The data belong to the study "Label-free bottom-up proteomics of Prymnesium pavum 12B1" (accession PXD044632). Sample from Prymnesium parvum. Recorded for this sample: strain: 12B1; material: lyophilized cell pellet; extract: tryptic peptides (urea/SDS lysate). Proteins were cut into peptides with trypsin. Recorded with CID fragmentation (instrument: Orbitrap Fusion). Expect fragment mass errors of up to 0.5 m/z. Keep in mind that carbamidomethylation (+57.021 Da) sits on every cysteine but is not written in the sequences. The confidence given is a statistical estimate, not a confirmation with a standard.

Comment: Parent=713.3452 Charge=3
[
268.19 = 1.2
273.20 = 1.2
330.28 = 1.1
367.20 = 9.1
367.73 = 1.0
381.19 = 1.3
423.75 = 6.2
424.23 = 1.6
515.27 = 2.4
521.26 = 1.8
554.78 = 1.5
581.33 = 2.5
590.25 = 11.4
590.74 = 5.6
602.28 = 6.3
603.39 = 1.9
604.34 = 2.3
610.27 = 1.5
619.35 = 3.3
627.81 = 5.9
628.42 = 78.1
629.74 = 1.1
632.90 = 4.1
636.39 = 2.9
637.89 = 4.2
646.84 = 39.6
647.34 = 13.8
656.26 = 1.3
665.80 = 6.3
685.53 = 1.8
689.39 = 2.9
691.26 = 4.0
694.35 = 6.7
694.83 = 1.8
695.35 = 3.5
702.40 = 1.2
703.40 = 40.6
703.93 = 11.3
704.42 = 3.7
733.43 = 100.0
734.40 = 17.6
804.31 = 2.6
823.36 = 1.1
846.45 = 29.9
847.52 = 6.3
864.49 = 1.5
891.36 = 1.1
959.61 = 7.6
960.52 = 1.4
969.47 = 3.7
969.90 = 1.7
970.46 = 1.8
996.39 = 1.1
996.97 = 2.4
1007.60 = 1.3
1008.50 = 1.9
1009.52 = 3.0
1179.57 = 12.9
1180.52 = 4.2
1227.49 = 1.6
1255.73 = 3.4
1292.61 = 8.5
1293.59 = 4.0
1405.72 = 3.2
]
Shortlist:
* SLESGKFDEDAILPDGSVMK - 99%
Modifications: none
Chemical formula: C92H148N22O34S
Calculated mass: 2137.0249 Da
Error: -5.2 ppm
Intensity explained: 62%
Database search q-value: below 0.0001
Taxon: Prymnesium parvum
Precursor neutral mass: 2137.014 Da
Order taken from the database: S1-L2, E3-K6, F7-A11, D15-K20
Fragment assignments:
367.20 → y7²⁺
581.33 → b11-H2O²⁺
590.25 → b11²⁺
602.28 → b6
603.39 → b6 iso1
619.35 → y6-NH3
636.39 → y6
646.84 → b12²⁺
694.35 → b13-H2O²⁺
703.40 → b13²⁺
733.43 → y7
734.40 → y7 iso1
846.45 → y8
847.52 → y8 iso1
959.61 → y9
960.52 → y9 iso1
969.47 → y18²⁺
1179.57 → b11
1180.52 → b11 iso1
1292.61 → b12
1293.59 → b12 iso1
1405.72 → b13